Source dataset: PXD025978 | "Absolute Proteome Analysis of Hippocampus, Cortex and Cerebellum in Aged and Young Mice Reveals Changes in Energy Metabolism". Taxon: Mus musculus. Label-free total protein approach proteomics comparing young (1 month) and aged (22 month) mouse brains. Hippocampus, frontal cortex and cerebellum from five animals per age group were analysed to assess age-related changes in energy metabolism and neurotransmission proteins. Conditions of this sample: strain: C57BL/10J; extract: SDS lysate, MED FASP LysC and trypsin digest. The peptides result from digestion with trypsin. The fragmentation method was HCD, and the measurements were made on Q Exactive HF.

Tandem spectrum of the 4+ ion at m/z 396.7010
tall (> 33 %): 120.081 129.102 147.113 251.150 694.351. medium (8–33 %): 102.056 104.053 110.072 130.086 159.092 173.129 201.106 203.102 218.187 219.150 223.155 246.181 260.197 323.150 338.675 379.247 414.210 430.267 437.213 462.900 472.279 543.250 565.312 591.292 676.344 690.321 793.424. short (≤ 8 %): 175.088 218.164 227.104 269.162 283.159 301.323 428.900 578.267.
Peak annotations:
| m/z | ion |
|---|---|
| 147.113 | y1 |
| 565.312 | y4 |
| 283.159 | y4^2 |
| 694.351 | y5 |
| 793.424 | y6 |
| 129.102 | y1-18 |
| 130.086 | y1-17 |
| 676.344 | y5-18 |
| 338.675 | y5-18^2 |
| 437.213 | b7-17^2 |
| 203.102 | a2 |
| 414.210 | int(REQ) |
| 543.250 | int(EREQ) |
| 102.056 | immonium E |
| 120.081 | immonium F |
Interpretation: TEREQFVEFRDK
Match probability: 90%
Intensity explained: 45%
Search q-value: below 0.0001
Source protein: Calumenin (Calu, O35887)
Order not fixed by the main ion series: T1-F6, F9-D11